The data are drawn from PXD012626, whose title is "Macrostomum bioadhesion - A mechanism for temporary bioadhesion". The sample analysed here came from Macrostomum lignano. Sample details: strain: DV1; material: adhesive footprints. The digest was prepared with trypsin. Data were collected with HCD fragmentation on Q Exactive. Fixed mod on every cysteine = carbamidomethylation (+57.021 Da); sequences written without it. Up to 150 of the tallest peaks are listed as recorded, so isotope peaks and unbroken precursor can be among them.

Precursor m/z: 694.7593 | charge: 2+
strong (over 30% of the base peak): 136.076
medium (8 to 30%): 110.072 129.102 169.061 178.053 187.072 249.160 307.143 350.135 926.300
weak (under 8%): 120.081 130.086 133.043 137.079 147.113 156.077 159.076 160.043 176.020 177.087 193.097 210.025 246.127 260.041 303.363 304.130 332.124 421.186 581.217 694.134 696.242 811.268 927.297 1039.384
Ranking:
1) EGYLDDDCNCK (prob. 99%)
Chemical formula: C54H81N15O24S2
Error: +1.5 ppm
Explained intensity: 68%
Bond coverage: 8 of 10
Precursor neutral mass: 1387.504 Da
Peaks accounted for: 147.11 y1 +K, 307.14 y2 +C, 421.19 y3 +N, 581.22 y4 +C, 811.27 y6 +DD, 926.30 y7 +D, 1039.38 y8 +L, 187.07 b2 +EG, 350.14 b3 +Y, 129.10 y1-H2O, 130.09 y1-NH3, 169.06 b2-H2O, 332.12 b3-H2O, 159.08 a2, 133.04 imm C(cam), 136.08 imm Y, 137.08 imm Y 13C, 927.30 y7 13C